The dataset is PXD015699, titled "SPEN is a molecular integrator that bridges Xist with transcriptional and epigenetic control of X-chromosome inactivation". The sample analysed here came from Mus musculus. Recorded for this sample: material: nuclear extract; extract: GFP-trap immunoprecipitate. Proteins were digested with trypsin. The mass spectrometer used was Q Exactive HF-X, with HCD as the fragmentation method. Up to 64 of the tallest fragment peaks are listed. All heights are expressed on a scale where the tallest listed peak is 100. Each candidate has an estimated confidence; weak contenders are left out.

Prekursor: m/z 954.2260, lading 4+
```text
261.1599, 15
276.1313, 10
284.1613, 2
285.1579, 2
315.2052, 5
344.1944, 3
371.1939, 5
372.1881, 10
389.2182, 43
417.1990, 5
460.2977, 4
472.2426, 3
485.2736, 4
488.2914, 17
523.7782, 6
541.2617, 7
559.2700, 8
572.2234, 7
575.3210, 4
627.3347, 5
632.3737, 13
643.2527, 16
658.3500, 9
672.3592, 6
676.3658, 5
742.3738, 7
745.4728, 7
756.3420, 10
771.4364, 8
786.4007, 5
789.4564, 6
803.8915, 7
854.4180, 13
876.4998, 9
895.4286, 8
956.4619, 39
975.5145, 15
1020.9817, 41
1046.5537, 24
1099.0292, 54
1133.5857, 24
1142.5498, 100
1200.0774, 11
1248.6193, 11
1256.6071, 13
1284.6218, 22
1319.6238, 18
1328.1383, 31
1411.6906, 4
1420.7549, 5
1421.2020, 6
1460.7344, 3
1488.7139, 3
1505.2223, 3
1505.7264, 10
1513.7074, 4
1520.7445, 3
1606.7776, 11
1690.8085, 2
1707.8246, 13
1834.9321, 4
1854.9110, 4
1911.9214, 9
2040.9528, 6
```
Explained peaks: 632.3737 = y(5) | 876.4998 = y(7) +ML | 1133.5857 = y(9) +QE | 1248.6193 = y(10) +D | 1505.7264 = y(12) +QE | 1606.7776 = y(13) +T | 803.8915 = y(13)++ | 1707.8246 = y(14) +T | 854.4180 = y(14)++ | 1854.9110 = y(15) +F | 1911.9214 = y(16) +G | 956.4619 = y(16)++ | 2040.9528 = y(17) +E | 1020.9817 = y(17)++ | 1099.0292 = y(19)++ +GV | 1142.5498 = y(20)++ +S | 1284.6218 = y(23)++ +GNL | 1328.1383 = y(24)++ +S | 261.1599 = b(2) +LF | 389.2182 = b(3) +Q | 488.2914 = b(4) +V | 575.3210 = b(5) +S | 676.3658 = b(6) +T | 789.4564 = b(7) +L | 975.5145 = b(9) +DA | 1046.5537 = b(10) +A | 1488.7139 = y(12)-NH3 | 1690.8085 = y(14)-NH3 | 1319.6238 = y(24)-NH3++ | 1411.6906 = y(26)-NH3++ | 372.1881 = b(3)-NH3 | 658.3500 = b(6)-H2O | 771.4364 = b(7)-H2O | 285.1579 = int GNL | 371.1939 = int LDAA | 417.1990 = int STLD
Peptide: LFQVSTLDAALSGNLSGVEGFTTQEDQEMLSRIEK (confidence 99%)
Modified residues: none
Molecular formula: C164H265N43O59S
Monoisotopic mass: 3812.8778 Da
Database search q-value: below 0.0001
Organism: Mus musculus